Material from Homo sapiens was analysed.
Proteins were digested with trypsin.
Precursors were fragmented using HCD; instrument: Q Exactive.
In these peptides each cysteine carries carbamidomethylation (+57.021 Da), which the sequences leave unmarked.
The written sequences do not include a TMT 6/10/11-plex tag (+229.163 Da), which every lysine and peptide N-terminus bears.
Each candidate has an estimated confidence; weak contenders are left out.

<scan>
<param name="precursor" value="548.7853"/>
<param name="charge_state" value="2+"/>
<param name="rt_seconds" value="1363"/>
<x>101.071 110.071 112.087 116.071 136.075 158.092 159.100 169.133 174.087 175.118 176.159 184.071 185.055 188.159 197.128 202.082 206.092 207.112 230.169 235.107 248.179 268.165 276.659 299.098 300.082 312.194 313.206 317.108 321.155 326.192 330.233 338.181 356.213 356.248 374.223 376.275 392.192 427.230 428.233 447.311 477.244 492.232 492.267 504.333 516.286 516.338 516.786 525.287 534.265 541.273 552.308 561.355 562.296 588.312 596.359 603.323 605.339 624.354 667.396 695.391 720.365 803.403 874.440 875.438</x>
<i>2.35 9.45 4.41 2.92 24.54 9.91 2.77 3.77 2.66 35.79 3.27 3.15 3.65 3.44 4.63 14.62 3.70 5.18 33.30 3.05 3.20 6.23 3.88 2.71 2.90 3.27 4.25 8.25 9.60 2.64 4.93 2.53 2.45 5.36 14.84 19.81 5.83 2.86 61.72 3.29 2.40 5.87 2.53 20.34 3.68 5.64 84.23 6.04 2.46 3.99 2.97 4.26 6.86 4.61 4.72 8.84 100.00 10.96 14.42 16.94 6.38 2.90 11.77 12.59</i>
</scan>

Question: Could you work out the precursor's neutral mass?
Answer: It comes to 1095.556 Da, via (m/z − 1.00728) × 2.

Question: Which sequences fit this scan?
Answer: M(+15.99)DPVAYR
How sure: near certain, 99%

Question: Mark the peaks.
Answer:
y5	605.339
prec-CH4SO 2+	516.786
b2-CH4SO	428.233
y1	175.118
intact tag	230.169
imm(Y)	136.075
b5-CH4SO	695.391
b4-CH4SO	624.354
y1-NH3	158.092
y2-NH3	321.155
y6	720.365
int PVA	268.165
b3-CH4SO	525.287
b2	492.232
y3-NH3	392.192
y5-NH3	588.312
imm(R-NH3)	112.087
y2	338.181

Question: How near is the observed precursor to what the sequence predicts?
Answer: The error is -2.3 ppm, given a calculated m/z of 548.7866.

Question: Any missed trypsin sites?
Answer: No missed sites.